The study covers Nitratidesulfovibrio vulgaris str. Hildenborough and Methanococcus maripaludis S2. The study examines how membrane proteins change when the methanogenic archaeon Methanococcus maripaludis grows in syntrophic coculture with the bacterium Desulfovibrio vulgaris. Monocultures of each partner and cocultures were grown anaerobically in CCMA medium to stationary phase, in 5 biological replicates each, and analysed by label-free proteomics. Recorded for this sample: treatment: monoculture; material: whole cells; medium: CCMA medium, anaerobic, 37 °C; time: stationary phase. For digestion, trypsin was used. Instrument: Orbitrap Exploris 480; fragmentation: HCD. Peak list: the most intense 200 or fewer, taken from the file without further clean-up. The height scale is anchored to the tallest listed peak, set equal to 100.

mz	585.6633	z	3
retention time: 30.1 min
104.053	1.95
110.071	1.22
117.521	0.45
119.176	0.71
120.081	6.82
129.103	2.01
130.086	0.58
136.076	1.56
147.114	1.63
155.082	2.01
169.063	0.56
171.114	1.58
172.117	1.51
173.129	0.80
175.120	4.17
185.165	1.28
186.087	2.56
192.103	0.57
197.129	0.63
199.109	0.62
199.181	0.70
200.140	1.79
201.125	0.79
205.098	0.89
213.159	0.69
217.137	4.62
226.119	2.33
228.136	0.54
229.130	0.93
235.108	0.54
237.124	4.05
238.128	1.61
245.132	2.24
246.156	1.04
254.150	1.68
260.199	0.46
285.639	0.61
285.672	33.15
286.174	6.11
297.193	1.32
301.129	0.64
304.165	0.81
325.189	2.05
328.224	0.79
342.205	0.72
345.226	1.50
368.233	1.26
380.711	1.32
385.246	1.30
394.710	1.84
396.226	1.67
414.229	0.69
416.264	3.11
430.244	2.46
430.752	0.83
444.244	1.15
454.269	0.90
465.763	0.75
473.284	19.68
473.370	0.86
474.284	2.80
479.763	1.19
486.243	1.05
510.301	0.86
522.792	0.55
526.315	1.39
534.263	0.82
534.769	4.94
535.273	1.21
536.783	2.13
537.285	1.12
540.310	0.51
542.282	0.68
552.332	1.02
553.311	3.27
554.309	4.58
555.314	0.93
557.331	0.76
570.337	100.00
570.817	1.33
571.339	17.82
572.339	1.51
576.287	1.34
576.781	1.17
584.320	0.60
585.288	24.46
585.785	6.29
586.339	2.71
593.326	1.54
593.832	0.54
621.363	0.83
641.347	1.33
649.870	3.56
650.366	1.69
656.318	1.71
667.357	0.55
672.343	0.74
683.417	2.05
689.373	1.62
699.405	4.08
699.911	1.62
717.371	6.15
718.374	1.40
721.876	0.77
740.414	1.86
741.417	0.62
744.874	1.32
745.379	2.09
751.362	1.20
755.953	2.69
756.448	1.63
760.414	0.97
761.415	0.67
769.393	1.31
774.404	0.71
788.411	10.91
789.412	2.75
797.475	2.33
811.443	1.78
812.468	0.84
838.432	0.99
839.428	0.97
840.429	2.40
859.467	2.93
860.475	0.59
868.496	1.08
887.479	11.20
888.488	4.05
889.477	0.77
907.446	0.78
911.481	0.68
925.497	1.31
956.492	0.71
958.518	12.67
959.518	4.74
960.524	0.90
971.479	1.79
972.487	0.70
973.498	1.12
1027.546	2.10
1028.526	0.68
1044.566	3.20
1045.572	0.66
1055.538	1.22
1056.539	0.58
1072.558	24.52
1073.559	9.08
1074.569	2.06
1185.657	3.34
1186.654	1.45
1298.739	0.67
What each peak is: 110.071 = imm. H; 120.081 = imm. F; 136.076 = imm. Y; 155.082 = internal-PG; 171.114 = internal-AV; 175.120 = y1; 185.165 = internal-VI-CO; 186.087 = internal-AN; 200.140 = internal-NI-CO; 205.098 = b2; 213.159 = internal-VI; 226.119 = internal-PGA; 228.136 = internal-NI; 229.130 = y2-NH3; 235.108 = internal-YA; 246.156 = y2; 285.672 = y6(2+); 286.174 = y6(2+) iso1; 301.129 = internal-HY; 304.165 = b3; 325.189 = internal-NIP; 345.226 = y3; 394.710 = b7(2+); 396.226 = internal-ANIP; 416.264 = y4; 444.244 = b8(2+); 473.284 = y5; 474.284 = y5 iso1; 479.763 = b9(2+); 526.315 = a5; 536.783 = b10(2+); 537.285 = b10(2+) iso1; 553.311 = y6-NH3; 554.309 = b5; 555.314 = b5 iso1; 570.337 = y6; 571.339 = y6 iso1; 572.339 = y6 iso2; 593.326 = b11(2+); 593.832 = b11(2+) iso1; 683.417 = y7; 717.371 = b6; 718.374 = b6 iso1; 760.414 = a7; 761.415 = a7 iso1; 788.411 = b7; 789.412 = b7 iso1; 797.475 = y8; 868.496 = y9; 887.479 = b8; 888.488 = b8 iso1; 958.518 = b9; 959.518 = b9 iso1; 960.524 = b9 iso2; 1044.566 = a10; 1045.572 = a10 iso1; 1055.538 = b10-NH3; 1056.539 = b10-NH3 iso1; 1072.558 = b10; 1073.559 = b10 iso1; 1074.569 = b10 iso2; 1185.657 = b11; 1186.654 = b11 iso1
ID: FGVIHYAVANIPGAVAR
Confidence: 99%
Precursor error: +3.0 ppm
Bonds covered: 14 of 16
From protein: Alanine dehydrogenase (ald, Q6LX40)
Taxon: Methanococcus maripaludis
Observed mass: 1753.968 Da
Order taken from the database: F1-G2, I4-H5